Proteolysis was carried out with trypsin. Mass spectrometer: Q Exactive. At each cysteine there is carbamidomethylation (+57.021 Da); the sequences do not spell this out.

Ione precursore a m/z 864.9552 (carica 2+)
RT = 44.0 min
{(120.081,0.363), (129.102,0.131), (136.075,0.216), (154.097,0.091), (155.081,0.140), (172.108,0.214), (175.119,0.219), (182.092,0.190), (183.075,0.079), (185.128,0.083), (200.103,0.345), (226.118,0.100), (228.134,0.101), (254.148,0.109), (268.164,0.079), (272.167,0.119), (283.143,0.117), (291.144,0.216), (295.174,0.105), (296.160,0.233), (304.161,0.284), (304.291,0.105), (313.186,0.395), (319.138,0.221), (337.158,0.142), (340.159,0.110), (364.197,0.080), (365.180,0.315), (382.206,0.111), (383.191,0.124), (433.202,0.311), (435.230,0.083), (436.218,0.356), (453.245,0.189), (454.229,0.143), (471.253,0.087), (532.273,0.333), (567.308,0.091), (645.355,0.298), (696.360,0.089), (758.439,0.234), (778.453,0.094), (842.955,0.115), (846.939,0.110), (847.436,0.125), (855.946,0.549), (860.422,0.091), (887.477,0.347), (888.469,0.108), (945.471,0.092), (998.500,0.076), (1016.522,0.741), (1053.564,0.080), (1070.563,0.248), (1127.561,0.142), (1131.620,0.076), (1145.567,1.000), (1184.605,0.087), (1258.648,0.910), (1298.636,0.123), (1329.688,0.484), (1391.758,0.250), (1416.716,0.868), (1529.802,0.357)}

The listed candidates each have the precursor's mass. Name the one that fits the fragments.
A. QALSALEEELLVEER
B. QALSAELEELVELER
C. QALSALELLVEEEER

QALSALEEELLVEER, choice A.

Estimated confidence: almost certain, 99%
What each peak is: y9 1145.567, y10 1258.648, y12 1416.716, y8 1016.522, prec-H2O++ 855.946, y11 1329.688, b3 313.186, y13 1529.802, y7 887.477, b2 200.103, y4 532.273, y3 433.202, y5 645.355, y2 304.161, y6 758.439, b3-NH3 296.160, y1 175.119, a2 172.108, b2-H2O 182.092, b5-H2O 453.245, b5-NH3 454.229, y9-H2O 1127.561, b4-NH3 383.191, b4-H2O 382.206, b3-H2O 295.174, b6-NH3 567.308, b7-NH3 696.360, b5 471.253, AL internal 185.128, b2-NH3 183.075